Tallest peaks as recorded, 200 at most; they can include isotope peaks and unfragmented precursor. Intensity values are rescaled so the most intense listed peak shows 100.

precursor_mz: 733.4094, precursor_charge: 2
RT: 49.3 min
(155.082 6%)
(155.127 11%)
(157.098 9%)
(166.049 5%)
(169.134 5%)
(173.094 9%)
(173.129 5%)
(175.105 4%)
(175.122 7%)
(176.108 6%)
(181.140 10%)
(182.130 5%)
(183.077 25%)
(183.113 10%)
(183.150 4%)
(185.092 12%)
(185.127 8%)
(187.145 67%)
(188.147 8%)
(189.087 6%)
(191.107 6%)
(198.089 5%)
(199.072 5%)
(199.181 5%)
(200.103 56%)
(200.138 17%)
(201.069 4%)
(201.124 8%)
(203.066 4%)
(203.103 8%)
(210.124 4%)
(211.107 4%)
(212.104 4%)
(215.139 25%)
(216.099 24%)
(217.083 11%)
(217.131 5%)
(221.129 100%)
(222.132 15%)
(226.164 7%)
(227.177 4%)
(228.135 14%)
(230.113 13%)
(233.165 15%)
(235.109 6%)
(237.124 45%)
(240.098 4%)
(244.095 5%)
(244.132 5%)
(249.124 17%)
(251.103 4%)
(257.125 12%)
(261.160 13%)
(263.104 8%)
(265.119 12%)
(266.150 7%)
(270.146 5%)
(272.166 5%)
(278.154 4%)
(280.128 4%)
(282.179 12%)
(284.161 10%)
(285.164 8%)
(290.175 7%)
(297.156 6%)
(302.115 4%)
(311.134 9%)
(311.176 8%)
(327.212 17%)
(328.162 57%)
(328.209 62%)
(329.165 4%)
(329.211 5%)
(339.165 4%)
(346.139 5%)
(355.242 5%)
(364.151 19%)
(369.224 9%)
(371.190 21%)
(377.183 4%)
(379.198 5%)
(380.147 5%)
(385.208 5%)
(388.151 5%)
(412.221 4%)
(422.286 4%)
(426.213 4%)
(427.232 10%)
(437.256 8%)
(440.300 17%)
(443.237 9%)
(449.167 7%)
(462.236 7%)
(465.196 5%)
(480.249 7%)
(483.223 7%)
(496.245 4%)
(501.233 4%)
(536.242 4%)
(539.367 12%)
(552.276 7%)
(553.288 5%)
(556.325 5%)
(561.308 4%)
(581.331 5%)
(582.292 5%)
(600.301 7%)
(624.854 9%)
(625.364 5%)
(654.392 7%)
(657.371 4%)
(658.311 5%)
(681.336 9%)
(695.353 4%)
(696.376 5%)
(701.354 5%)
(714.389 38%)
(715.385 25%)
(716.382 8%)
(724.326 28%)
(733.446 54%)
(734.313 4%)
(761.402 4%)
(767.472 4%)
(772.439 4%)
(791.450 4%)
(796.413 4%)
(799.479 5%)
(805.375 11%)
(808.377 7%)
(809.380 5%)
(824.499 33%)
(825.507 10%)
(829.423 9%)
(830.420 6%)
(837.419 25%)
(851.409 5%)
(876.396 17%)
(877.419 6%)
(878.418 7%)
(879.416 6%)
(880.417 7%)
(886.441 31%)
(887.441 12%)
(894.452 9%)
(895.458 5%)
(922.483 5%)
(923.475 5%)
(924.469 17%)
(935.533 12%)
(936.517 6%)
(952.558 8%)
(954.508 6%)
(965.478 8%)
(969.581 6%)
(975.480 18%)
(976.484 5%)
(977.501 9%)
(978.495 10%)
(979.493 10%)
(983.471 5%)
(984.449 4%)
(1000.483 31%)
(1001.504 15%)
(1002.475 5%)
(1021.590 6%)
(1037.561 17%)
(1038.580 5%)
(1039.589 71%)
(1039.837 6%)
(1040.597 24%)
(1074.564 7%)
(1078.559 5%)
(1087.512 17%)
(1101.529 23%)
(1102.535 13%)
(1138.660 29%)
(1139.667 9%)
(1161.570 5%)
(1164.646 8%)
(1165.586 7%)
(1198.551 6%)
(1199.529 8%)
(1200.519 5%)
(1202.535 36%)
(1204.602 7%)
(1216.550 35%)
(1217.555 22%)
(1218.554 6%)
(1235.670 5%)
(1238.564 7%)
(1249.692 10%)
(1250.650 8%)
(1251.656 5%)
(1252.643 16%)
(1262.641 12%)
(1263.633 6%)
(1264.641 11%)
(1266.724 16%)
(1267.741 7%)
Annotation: 155.127 y1 +K[Label:13C(6)15N(2)], 226.164 y2 +A, 327.212 y3 +T, 440.300 y4 +L, 539.367 y5 +V, 654.392 y6 +D, 767.472 y7 +L, 824.499 y8 +G, 952.558 y9 +Q, 1039.589 y10 +S, 1138.660 y11 +V, 1266.724 y12 +Q, 200.103 b2 +AQ, 328.162 b3 +Q, 427.232 b4 +V, 422.286 y4-18, 935.533 y9-17, 1249.692 y12-17, 624.854 y12-18(2+), 183.077 b2-17, 311.134 b3-17, 681.336 b7-18, 385.208 int GLDV, 329.165 b3 13C, 825.507 y8 13C, 1040.597 y10 13C, 1139.667 y11 13C
Best hit: AQQVSQGLDVLTAK[Label:13C(6)15N(2)]
Confidence in the match: almost certain, 99%
Molecular formula: C56[13C]6H108N16[15N]2O22
Theoretical neutral mass: 1464.8028 Da
Backbone bonds with an ion: 12 of 13
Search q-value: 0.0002
Species: Homo sapiens
Neutral mass: 1464.804 Da
Stretches of unproven order: A1-Q2

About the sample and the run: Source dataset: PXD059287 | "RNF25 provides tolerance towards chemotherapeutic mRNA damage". Species: Homo sapiens. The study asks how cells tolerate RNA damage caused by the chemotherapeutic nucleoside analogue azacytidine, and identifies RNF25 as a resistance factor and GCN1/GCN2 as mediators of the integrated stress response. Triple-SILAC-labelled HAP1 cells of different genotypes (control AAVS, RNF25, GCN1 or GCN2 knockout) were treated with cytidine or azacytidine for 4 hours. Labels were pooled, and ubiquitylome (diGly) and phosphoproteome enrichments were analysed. Recorded for this sample: strain: HAP1; material: cells; dose: 5 µM; time: 4 hours; extract: diGly (ubiquitin remnant) peptide enrichment. The digestion used trypsin. Which instrument and fragmentation? Q Exactive Plus and HCD.